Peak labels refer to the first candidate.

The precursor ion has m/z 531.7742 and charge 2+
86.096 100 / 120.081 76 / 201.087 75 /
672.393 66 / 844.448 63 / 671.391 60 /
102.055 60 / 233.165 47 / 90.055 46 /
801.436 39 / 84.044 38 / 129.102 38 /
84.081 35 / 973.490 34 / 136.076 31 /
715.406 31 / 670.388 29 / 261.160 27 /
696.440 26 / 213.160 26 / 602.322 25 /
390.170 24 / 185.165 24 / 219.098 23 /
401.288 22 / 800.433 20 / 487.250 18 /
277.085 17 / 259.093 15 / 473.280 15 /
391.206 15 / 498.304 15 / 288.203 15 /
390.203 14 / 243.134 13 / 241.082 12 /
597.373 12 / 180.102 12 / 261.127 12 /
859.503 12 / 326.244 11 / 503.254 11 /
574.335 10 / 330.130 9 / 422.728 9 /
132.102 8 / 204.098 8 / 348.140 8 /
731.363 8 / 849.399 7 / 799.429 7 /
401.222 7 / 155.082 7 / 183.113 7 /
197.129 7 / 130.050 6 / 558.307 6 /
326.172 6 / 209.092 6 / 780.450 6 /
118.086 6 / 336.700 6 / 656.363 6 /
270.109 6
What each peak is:
84.044	Imm-E-H2O
86.096	Imm-L/I
90.055	y1
102.055	Imm-E
185.165	a2
201.087	y2-H2O
213.160	b2
219.098	y2
326.244	b3
330.130	y3-H2O
348.140	y3
390.170	internal-LM(ox)E
473.280	b4
503.254	internal-LLM(ox)E
602.322	b5
715.406	b6
780.450	b7-CH4SO
844.448	b7
973.490	b8
Match: VLLM(ox)ELEEA
Confidence: 99%
Modifications: oxidation on M4
Elemental formula: C46H79N9O17S
Theoretical neutral mass: 1061.5315 Da
Precursor mass error: +2.2 ppm
Share of listed intensity explained: 43%
Protein match: Nucleoprotein TPR (TPR, P12270)
Species: Homo sapiens
Measured neutral mass: 1061.534 Da
Apparently also in the isolation window: FLEPGDLRL, charge 2, m/z 530.30; its peaks: y1 132.102, b2 261.160, y2 288.203, b3 390.203, y3 401.288, y6 670.388, y7 799.429

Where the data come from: Taxonomy: Homo sapiens. Sample details: run type: fraction series; strain: SK-N-MC expressing HLA-A*02:01; material: cells; health: Ewing sarcoma; treatment: interferon gamma; dose: 100 IU/mL; time: 24 h; extract: HLA class I peptides (bb7.2 immunoprecipitation); fraction: 9. Prep note: protease digestion skipped. Instrument: Orbitrap Fusion; fragmentation: HCD.